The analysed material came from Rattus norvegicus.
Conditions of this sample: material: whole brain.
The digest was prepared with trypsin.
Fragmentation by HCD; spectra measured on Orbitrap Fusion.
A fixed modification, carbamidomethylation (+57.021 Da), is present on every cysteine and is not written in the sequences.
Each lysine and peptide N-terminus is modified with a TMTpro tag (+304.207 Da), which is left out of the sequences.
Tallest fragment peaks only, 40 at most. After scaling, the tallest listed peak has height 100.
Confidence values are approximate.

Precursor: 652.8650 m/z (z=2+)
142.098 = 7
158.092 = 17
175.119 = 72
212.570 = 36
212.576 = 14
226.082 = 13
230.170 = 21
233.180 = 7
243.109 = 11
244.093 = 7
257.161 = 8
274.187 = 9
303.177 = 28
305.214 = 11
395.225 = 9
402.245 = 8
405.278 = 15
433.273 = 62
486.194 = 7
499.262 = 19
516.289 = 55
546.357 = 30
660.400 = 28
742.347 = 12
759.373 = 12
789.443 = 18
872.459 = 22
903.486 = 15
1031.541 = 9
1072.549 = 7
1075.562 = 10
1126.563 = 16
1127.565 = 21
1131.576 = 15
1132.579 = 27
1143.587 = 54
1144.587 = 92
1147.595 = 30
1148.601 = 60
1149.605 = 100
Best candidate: QLNENQVR
Match probability: 0.99
Molecular formula: C48[13C]7H94N16[15N]2O18
Theoretical neutral mass: 1303.7169 Da
Share of listed intensity explained: 45%
Taxon: Rattus norvegicus
Assigned peaks:
* 175.119 = y1
* 433.273 = b1
* 516.289 = y4
* 546.357 = b2
* 660.400 = b3
* 872.459 = y7
* 499.262 = y4-NH3
* 789.443 = b4
* 158.092 = y1-NH3
* 405.278 = a1
* 903.486 = b5
* 226.082 = int NE-H2O
* 742.347 = y6-NH3
* 759.373 = y6
* 243.109 = int NQ
* 305.214 = cleaved tag
* 274.187 = y2
* 1031.541 = b6
* 402.245 = y3
* 257.161 = y2-NH3
* 486.194 = int NENQ
* 244.093 = int NE